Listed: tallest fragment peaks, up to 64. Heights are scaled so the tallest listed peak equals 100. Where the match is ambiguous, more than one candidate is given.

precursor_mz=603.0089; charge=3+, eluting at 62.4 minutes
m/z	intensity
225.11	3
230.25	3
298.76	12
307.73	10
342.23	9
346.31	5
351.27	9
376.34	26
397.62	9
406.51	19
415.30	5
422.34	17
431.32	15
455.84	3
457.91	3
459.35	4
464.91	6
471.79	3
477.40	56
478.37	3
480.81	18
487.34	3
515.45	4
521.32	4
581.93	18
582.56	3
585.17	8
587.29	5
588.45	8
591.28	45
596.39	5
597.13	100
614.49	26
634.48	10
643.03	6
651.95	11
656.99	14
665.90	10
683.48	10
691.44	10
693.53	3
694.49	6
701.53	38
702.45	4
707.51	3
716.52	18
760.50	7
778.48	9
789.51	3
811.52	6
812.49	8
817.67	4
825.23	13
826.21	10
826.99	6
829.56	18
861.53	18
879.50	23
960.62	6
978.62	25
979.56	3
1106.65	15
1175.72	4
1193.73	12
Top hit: [TMT6plex]-GFSLGSTVQSHTK[TMT6plex]
Probability: 0.99
PTMs: a TMT 6/10/11-plex tag on the N-terminus and a TMT 6/10/11-plex tag on K13
Elemental formula: C74[13C]8H133N19[15N]2O24
Error: +0.4 ppm
Matched intensity: 72%
Bonds covered: 10 of 12
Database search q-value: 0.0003
Residues whose order the peaks leave open: G1-S3
Fragment matches:
y1 376.34
y2 477.40
y3 614.49
y3^2 307.73
y4 701.53
y4^2 351.27
y5 829.56
y5^2 415.30
y6^2 464.91
y7^2 515.45
b3 521.32
b4 634.48
b5 691.44
b6 778.48
b7 879.50
b8 978.62
b9 1106.65
b10 1193.73
b11^2 665.90
b12^2 716.52
y2-H2O 459.35
y3-H2O 596.39
y4-H2O 683.48
y5-H2O 811.52
y5-NH3 812.49
y6-H2O^2 455.84
b6-H2O 760.50
b7-H2O 861.53
b7-H2O^2 431.32
b8-H2O 960.62
b8-H2O^2 480.81
b10-H2O 1175.72
b10-H2O^2 588.45
b11-H2O^2 656.99
b12-H2O^2 707.51
precursor-H2O^3 597.13
y2 iso1 478.37
y4 iso1 702.45
b8 iso1 979.56

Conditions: The origin of the sample is Homo sapiens. The sample: run type: fraction series; strain: Jurkat; material: cells; health: T-cell acute lymphoblastic leukemia cell line; time: 4 hours; tmt channels: vehicle (DMSO) x3, ALV1 1 µM, ALV2 1 µM; fraction: 12. The enzyme used for digestion was trypsin. The measurements used Orbitrap Fusion Lumos as the mass spectrometer and CID for fragmentation. Fragment tolerance: 0.5 m/z.